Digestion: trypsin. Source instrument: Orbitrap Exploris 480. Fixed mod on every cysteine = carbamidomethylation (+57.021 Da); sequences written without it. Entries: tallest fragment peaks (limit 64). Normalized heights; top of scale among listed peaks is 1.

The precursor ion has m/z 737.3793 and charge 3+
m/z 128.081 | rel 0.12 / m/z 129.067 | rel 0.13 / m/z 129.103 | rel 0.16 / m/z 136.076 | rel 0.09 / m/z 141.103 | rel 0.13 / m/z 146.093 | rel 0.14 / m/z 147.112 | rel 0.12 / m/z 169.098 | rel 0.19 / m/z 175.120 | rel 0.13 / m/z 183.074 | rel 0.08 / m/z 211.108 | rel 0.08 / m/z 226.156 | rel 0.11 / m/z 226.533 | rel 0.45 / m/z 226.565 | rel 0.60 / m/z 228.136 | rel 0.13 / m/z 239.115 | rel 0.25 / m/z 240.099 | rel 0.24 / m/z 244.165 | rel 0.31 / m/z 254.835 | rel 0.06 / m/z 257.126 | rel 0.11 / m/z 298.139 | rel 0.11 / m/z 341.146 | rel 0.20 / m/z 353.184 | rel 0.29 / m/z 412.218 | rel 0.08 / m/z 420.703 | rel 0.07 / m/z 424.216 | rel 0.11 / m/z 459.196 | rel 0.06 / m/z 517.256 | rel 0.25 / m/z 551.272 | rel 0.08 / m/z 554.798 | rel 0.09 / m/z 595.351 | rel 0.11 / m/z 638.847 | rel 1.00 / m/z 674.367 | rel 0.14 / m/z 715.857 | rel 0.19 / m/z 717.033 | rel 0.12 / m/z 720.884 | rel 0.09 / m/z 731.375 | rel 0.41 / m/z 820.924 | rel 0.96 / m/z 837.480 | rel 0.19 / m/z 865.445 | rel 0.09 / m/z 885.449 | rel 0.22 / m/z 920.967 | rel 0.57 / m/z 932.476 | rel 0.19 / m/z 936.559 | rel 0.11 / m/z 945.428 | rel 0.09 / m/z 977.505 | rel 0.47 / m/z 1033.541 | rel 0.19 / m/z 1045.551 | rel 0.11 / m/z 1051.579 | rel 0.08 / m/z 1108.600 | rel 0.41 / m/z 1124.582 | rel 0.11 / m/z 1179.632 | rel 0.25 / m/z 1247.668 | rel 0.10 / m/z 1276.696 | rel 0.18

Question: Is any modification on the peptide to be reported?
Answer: No modification to report.

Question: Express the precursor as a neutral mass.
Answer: The m/z less the proton mass (1.00728), all multiplied by 3, is 2209.116 Da.

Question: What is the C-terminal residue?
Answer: Arginine [R].

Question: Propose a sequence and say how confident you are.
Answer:
- QQLAEPIVTEREVAEPNMR	high, 99%

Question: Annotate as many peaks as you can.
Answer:
y1 175.12
b2-18 239.12
b2-17 240.10
b2 257.13
int(AEP) 298.14
int(EPN) 341.15
b3-17 353.18
b4-17 424.22
y4 517.26
y9^2+ 551.27
y12^2+ 715.86
p-18^3+ 731.38
y14^2+ 820.92
y15^2+ 885.45
y16^2+ 920.97
y17^2+ 977.51
b11-18 1247.67

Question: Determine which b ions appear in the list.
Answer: b2.

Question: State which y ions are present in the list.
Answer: y1, y4, y9, y12, y14, y15, y16 and y17.